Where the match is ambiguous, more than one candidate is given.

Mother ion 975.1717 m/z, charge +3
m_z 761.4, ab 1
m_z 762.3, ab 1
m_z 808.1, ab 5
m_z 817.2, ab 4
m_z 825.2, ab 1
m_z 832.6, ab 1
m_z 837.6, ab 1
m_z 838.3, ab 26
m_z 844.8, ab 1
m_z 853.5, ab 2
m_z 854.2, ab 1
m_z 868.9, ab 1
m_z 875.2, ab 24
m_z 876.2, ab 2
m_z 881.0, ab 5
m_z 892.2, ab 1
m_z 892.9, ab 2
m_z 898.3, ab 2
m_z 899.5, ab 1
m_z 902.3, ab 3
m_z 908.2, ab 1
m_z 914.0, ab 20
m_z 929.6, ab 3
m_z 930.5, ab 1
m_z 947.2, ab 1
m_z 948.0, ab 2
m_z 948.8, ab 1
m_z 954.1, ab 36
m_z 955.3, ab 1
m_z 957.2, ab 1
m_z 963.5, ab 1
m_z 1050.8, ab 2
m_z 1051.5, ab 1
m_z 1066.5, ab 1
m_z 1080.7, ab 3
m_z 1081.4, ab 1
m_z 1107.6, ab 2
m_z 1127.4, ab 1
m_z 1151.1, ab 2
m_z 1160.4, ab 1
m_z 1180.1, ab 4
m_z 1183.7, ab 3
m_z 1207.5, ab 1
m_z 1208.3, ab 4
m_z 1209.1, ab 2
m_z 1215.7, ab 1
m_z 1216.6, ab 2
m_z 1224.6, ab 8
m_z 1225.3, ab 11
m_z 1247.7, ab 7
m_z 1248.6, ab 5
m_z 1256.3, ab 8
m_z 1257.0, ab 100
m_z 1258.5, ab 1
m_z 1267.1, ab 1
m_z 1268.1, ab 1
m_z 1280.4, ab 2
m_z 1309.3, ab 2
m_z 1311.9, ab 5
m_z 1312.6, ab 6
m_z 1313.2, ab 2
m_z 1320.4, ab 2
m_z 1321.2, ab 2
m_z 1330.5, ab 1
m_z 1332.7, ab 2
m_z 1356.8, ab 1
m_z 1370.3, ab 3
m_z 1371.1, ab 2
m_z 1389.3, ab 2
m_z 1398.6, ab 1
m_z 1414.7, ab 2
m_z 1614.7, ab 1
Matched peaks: 808.1 (y14^2); 1257.0 (y23^2); 838.3 (y23^3); 881.0 (y24^3); 1370.3 (y25^2); 914.0 (y25^3); 1332.7 (b25^2); 1247.7 (y23-H2O^2); 875.2 (y24-H2O^3 or y24-NH3^3)
First choice: AIVQPGGSIKDQDSIEM(+15.99)ANKYGITMLK
ID confidence: 0.95
Modified residues: oxidation on M17
Elemental formula: C126H211N33O42S2
Monoisotopic mass: 2922.4831 Da
Error: +3.5 ppm
Share of listed intensity explained: 53%
Backbone bonds with an ion: 5 of 26
Source protein: Bifunctional purine biosynthesis protein PurH (purH, A0A2T5III6)
Species: Trichococcus patagoniensis
Neutral mass: 2922.493 Da

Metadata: The sample was taken from Trichococcus patagoniensis. Sample details: strain: DSM 18806T; material: cells; treatment: growth at 30 °C; extract: French press lysate, in-gel tryptic digest; fraction: gel slice b. Enzymatic digestion was performed using trypsin. The peptide ions were fragmented by CID; the mass spectrometer was LTQ Orbitrap. Fragment tolerance: 0.5 m/z.